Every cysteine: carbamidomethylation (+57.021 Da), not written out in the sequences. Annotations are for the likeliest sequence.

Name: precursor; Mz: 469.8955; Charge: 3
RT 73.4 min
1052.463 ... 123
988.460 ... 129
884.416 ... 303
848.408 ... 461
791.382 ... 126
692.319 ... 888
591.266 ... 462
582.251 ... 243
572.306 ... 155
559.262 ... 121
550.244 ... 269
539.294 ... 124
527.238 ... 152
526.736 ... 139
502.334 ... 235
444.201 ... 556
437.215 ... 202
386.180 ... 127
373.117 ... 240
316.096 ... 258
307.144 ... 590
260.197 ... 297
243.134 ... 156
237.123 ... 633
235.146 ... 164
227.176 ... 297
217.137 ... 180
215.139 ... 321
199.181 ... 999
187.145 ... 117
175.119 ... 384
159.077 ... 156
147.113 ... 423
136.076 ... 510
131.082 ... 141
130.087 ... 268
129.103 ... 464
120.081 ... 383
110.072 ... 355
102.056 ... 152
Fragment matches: y1 +K (147.113) | y2 +C (307.144) | y3 +H (444.201) | y4 +F (591.266) | y5 +T (692.319) | y6 +V (791.382) | y7 +G (848.408) | y9 +GM[Oxidation] (1052.463) | y9++ (526.736) | b2 +IL (227.176) | y1-H2O (129.103) | y1-NH3 (130.087) | y9-CH4SO (988.460) | y10-H2O++ (582.251) | a2 (199.181) | internal-LE-CO (215.139) | internal-LE (243.134) | internal-TFH (386.180) | immonium E (102.056) | immonium H (110.072) | immonium F (120.081) | y9++ isotope (527.238)
Candidate: ILEGM[Oxidation]GVTFHCK [confident, 99%]
Monoisotopic mass: 1406.6686 Da
Precursor mass error: -2.8 ppm
Matched intensity: 64%
Backbone bonds with an ion: 9 of 11
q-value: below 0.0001
Source protein: Titin (TTN, Q8WZ42)
Protein positions: 1302-1313
Protein's organism: Homo sapiens
Precursor neutral mass: 1406.665 Da
Order not shown by the fragments: G4-M5

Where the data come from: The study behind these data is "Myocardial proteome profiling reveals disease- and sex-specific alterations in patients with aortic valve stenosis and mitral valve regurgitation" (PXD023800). organism=Homo sapiens. Conditions of this sample: run type: pooled QC; method: Q Exactive HF-X, label-free data-dependent acquisition, unfractionated. The peptides come from proteins digested with trypsin. The data were collected using HCD fragmentation.